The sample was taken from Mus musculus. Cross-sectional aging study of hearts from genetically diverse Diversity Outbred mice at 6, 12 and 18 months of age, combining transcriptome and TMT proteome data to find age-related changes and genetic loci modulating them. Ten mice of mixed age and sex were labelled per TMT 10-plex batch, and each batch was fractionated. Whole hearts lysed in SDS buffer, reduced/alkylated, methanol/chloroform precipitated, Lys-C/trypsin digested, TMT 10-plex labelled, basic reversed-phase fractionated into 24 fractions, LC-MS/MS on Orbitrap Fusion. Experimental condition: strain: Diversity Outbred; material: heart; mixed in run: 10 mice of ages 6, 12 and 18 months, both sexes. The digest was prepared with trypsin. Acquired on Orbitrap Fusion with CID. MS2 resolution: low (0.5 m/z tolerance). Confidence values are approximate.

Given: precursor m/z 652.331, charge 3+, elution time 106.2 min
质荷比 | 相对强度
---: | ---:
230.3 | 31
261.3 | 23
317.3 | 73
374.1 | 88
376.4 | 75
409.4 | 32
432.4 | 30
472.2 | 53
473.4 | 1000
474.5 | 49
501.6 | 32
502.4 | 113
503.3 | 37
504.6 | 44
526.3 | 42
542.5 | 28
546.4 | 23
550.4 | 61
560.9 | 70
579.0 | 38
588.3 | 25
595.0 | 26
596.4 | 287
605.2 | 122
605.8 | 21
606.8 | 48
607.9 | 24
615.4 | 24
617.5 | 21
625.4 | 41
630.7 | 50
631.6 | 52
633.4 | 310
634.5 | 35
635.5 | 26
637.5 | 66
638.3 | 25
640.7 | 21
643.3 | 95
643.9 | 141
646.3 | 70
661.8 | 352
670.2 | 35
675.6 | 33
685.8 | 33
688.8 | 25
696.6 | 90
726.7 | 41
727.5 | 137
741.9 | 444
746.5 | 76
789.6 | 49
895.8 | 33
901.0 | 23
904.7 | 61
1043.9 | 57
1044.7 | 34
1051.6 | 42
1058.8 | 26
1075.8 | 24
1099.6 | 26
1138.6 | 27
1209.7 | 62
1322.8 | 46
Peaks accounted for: y(1) 376.4, y(2) 473.4, y(3) 633.4, y(4) 746.5, y(4) 2+ 374.1, y(9) 2+ 640.7, b(5) 789.6, b(8) 1138.6, b(9) 1209.7, b(9) 2+ 605.2, b(10) 1322.8, b(10) 2+ 661.8, b(11) 2+ 741.9, y(3)-H2O 615.4, b(9)-H2O 2+ 596.4, a(2) 432.4, y(2) 13C 474.5, y(3) 13C 634.5
Best hit: [TMT6plex]-DDSELDFSALC[Carbamidomethyl]PK[TMT6plex]
Conf.: 0.99
PTMs: a TMT 6/10/11-plex tag on the N-terminus, carbamidomethylation on C11 and a TMT 6/10/11-plex tag on K13
Chemical formula: C79[13C]8H137N17[15N]2O29S
Share of listed intensity explained: 59%
Source protein: Reticulophagy regulator 1 (Retreg1, Q8VE91)
Taxon: Mus musculus
Measured neutral mass: 1953.971 Da
Order taken from the database: D1-E4, D6-S8